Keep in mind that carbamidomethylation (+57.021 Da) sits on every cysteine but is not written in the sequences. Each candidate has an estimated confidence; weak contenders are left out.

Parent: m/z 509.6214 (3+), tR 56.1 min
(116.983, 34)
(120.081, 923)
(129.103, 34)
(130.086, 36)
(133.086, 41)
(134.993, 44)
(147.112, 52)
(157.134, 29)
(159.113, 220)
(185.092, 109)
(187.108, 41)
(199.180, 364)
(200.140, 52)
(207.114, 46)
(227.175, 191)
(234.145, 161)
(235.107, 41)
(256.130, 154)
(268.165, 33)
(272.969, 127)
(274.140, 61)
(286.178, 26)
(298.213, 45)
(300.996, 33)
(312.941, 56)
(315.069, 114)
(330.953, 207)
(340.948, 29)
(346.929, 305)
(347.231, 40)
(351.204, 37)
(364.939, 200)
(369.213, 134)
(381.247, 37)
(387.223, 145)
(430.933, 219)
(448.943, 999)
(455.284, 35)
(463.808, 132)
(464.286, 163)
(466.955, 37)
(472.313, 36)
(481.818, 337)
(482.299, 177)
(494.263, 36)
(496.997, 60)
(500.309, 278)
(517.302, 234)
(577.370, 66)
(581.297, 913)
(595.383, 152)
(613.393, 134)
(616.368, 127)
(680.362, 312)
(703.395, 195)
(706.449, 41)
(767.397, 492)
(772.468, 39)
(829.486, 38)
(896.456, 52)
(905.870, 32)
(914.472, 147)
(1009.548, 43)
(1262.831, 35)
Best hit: ILTTALFSVSM(+15.99)LSK
How sure: 0.99
Alternative assignments: -
Modifications: oxidation on M11
Error: -0.1 ppm
Source protein: UDP-N-acetylglucosamine transporter (SLC35A3, Q9Y2D2)
Taxon: Homo sapiens
Interpreted peaks: [(120.081, "immonium F"), (129.103, "y1-H2O"), (130.086, "y1-NH3"), (147.112, "y1"), (159.113, "SV-CO internal"), (187.108, "SV internal"), (199.180, "a2"), (207.114, "FS-CO internal"), (227.175, "b2"), (234.145, "y2"), (235.107, "FS internal"), (256.130, "TTA-H2O internal"), (268.165, "TAL-H2O internal"), (274.140, "TTA internal"), (286.178, "TAL internal"), (347.231, "y3"), (387.223, "LTTA internal"), (472.313, "a5"), (482.299, "b5-H2O"), (494.263, "y4"), (500.309, "b5"), (517.302, "y5-CH4SO"), (581.297, "y5"), (595.383, "b6-H2O"), (613.393, "b6"), (616.368, "y6-CH4SO"), (680.362, "y6"), (703.395, "y7-CH4SO"), (767.397, "y7"), (829.486, "b8-H2O"), (896.456, "y8-H2O"), (914.472, "y8"), (1009.548, "y9-H2O")]

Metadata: Derived from Homo sapiens. Digestion of the proteins employed trypsin. Fragment ions were generated by HCD.